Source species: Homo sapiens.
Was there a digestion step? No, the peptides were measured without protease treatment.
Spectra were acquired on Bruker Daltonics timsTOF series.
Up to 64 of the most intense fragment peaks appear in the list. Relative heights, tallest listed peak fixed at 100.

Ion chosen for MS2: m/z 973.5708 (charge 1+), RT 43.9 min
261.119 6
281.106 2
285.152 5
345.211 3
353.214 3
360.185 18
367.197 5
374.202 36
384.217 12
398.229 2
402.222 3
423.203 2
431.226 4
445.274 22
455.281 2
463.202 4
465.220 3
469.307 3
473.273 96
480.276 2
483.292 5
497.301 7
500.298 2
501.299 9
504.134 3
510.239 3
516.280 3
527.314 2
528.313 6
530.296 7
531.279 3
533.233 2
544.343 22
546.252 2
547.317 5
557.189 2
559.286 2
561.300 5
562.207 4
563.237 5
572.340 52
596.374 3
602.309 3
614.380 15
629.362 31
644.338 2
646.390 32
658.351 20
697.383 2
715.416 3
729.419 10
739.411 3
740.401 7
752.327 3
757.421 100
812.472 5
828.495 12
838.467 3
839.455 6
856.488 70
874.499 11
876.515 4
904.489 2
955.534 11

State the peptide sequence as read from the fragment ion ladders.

Precursor m/z = 973.5708, charge = 1+, neutral mass = 972.564 Da.

Beginning at water plus a proton (19.018), read the y ions from the C-terminus:
y ion 345.211: +326.193 = residues left unassigned
y ion 501.299: +156.088 = a gap that may be R, or G + V (this step gives no order)
y ion 614.380: +113.081 = L/I
y ion 874.499: +260.119 = a gap that may be L/I + M(+15.99), or P + Y (this step gives no order)
Taking the last y ion from MH+ leaves 99.07 = V

For the b series, read from the N-terminus and start from a proton (1.007):
b ion 360.185: +359.178 = residues left unassigned
b ion 473.273: +113.088 = L/I
b ion 572.340: +99.067 = V
b ion 629.362: +57.022 = G
b ion 757.421: +128.059 = Q
b ion 856.488: +99.067 = V
Beyond the last b ion, up to the whole peptide (MH+, less water): 99.07 = V

Result: V[260.119 Da]LVGQVV, incomplete where a mass is shown. L is written for L/I.

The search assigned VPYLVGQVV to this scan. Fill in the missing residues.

PY weighs 260.116, for the gap of 260.119.
Peptide mass: 972.564 Da (calculated).

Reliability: 99%
What each peak is: y3+ (345.211) | y5+ (501.299) | y6+ (614.380) | y8+ (874.499) | b3+ (360.185) | b4+ (473.273) | b5+ (572.340) | b6+ (629.362) | b7+ (757.421) | b8+ (856.488) | y4-H2O+ (384.217) | b7-H2O+ (739.411) | b7-NH3+ (740.401) | b8-H2O+ (838.467) | b8-NH3+ (839.455) | a4+ (445.274) | a5+ (544.343) | a7+ (729.419) | a8+ (828.495) | internal PY (261.119) | internal VGQ (285.152) | internal PYL (374.202) | internal PYLVG (530.296) | internal PYLVGQ (658.351)